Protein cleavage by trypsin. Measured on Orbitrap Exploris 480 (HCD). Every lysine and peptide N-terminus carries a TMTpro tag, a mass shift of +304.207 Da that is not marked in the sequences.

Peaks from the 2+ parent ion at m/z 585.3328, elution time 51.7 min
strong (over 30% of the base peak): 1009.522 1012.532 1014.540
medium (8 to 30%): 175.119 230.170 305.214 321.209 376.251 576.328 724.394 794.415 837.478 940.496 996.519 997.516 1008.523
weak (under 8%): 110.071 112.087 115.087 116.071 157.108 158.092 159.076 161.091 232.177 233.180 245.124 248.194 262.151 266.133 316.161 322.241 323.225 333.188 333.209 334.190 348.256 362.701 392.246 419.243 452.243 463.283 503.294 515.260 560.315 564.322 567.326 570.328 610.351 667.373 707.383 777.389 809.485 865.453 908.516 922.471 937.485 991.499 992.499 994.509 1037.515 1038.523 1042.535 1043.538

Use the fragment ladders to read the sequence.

For the precursor at m/z 585.3328 in charge state 2+, the neutral mass is 1168.651 Da.

y series, C-terminal end first, starting from the mass of water plus a proton (19.018):
y1 175.119: +156.101 = R
y2 262.151: +87.032 = S
y3 333.188: +71.037 = A
y5 503.294: +170.106 = a gap (could be A + V, or G + L/I, in either order)
y6 560.315: +57.021 = G
y7 707.383: +147.068 = F
y8 794.415: +87.032 = S
Beyond the last y ion, up to the whole peptide (MH+): 375.24 = A with the terminal +304.21

The b series goes from the N-terminus, and its starting value is a proton (1.007):
b1 376.251: +375.244 = A with the terminal +304.21
b2 463.283: +87.032 = S
b3 610.351: +147.068 = F
b4 667.373: +57.022 = G
b5 724.394: +57.021 = G
b6 837.478: +113.084 = L/I
b7 908.516: +71.038 = A
From the final b ion to the full peptide (MH+, water subtracted): 243.13 = a gap (could be R + S, in either order)

matched_peptide = ASFGGLASR; calculated_mass = 1168.653 Da. Telling L from I takes more than these masses.

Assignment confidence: near certain
Assignments:
- 724.394: b5
- 175.119: y1
- 837.478: b6
- 794.415: y8
- 376.251: b1
- 305.214: intact tag
- 576.328: precursor-H2O++
- 245.124: y2-NH3
- 158.092: y1-NH3
- 348.256: a1
- 908.516: b7
- 707.383: y7
- 112.087: Imm-R-NH3
- 463.283: b2
- 809.485: a6
- 316.161: y3-NH3
- 560.315: y6
- 262.151: y2
- 667.373: b4
- 610.351: b3
- 503.294: y5
- 333.188: y3
- 777.389: y8-NH3
- 157.108: y1-H2O